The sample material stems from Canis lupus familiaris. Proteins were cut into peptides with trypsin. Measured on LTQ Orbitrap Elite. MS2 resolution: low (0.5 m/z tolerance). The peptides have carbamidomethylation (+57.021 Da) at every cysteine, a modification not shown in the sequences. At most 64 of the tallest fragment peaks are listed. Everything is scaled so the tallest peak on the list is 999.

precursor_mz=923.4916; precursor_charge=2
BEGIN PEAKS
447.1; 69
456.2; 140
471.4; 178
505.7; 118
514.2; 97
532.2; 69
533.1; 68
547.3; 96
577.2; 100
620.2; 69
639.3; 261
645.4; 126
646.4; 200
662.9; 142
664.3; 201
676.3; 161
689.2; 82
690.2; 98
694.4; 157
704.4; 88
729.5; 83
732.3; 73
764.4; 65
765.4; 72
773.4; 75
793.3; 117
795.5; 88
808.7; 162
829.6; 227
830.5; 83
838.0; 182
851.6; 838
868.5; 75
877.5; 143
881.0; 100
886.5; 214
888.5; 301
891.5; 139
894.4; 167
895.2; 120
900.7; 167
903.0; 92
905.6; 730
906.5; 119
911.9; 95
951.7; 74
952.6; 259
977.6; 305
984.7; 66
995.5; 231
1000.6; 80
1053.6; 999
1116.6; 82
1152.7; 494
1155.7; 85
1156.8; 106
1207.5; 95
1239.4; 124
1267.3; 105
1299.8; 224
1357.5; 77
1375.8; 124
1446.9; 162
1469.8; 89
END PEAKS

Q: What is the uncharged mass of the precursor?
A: 1844.969 Da, from (m/z − 1.00728) × 2.

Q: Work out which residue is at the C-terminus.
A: It is lysine (K).

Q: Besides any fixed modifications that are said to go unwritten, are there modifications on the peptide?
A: No modification to report.

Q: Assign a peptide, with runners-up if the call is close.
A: AVTQFFVTTPDPAPNLK
Conf.: 0.99

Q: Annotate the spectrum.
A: 471.4 (y4), 547.3 (b5), 639.3 (y6), 676.3 (b6-H2O), 694.4 (b6), 765.4 (a7), 793.3 (b7), 851.6 (y8), 877.5 (b8-NH3), 888.5 (y16^2), 894.4 (b8), 952.6 (y9), 977.6 (b9-H2O), 995.5 (b9), 1053.6 (y10), 1152.7 (y11), 1207.5 (b11), 1299.8 (y12), 1357.5 (b13-H2O), 1375.8 (b13), 1446.9 (y13)

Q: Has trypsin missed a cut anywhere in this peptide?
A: None present.

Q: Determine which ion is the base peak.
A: That's y10 at m/z 1053.6, in other words the last 10 residues (TTPDPAPNLK), charge 1+.

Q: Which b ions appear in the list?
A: b5, b6, b7, b8, b9, b11 and b13.